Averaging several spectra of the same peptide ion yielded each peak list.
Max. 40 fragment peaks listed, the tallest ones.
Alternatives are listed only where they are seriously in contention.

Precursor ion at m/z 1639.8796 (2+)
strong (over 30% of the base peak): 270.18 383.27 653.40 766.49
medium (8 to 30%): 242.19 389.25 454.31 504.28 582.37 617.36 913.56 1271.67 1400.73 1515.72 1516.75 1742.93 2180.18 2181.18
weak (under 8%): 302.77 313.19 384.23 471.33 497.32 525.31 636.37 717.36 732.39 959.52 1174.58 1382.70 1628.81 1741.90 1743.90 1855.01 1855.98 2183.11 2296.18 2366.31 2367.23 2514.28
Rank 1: (+57.02)-VLLAQALFADPDILLLDEPTNNLDIDTIR, 99%
Modifications: carbamidomethylation on the N-terminus
Elemental formula: C147H240N36O48
Theoretical neutral mass: 3277.7446 Da
Backbone bonds with an ion: 19 of 28
Residues whose order the peaks leave open: V1-L2, A9-D10, P11-I13, P19-N21, N22-L23, T27-R29
Peak labels:
y3: 389.25
y4: 504.28
y5: 617.36
y6: 732.39
y8: 959.52
y11: 1271.67
y12: 1400.73
y13: 1515.72
y14: 1628.81
y15: 1741.90
y16: 1855.01
y19: 2180.18
b2: 270.18
b3: 383.27
b4: 454.31
b5: 582.37
b6: 653.40
b7: 766.49
b8: 913.56
y12-H2O: 1382.70
b6-NH3: 636.37
a2: 242.19
internal LAQ: 313.19
internal LAQA: 384.23
y13 M+1: 1516.75
y15 M+1: 1742.93
y19 M+1: 2181.18

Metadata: The specimen is from Escherichia coli. Fragmentation was carried out by HCD.